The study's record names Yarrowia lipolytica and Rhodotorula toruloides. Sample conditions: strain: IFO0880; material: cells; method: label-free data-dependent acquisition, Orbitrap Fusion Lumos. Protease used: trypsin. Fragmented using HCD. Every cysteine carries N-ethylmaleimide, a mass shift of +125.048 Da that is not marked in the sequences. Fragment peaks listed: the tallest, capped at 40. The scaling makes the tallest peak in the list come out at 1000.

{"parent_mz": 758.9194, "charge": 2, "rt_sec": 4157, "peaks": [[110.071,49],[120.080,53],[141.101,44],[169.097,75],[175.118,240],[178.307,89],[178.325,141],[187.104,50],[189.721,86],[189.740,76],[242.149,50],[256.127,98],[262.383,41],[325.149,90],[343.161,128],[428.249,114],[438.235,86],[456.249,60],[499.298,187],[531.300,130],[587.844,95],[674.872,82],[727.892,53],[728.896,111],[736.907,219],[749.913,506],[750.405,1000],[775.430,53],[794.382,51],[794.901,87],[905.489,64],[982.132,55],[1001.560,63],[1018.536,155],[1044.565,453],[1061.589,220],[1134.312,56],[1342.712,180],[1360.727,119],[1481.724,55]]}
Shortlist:
1. PASSLPTAHRPVQR (high)
Modifications: none; Elemental formula: C65H109N23O19; Calculated monoisotopic mass: 1515.8270 Da; Bonds covered: 6 of 13; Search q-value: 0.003; Order not shown by the fragments: P1-A2, P6-R10, P11-Q13
Peak labels: 110.07 immonium H, 141.10 a2, 169.10 b2, 175.12 y1, 256.13 b3, 325.15 b4-H2O, 343.16 b4, 428.25 a5, 438.24 b5-H2O, 456.25 b5, 499.30 y4, 531.30 y9++, 587.84 y10++, 674.87 y12++, 749.91 prec-H2O++, 750.41 prec-NH3++, 775.43 y6-NH3, 1018.54 b10, 1044.57 y9-NH3, 1061.59 y9, 1342.71 b13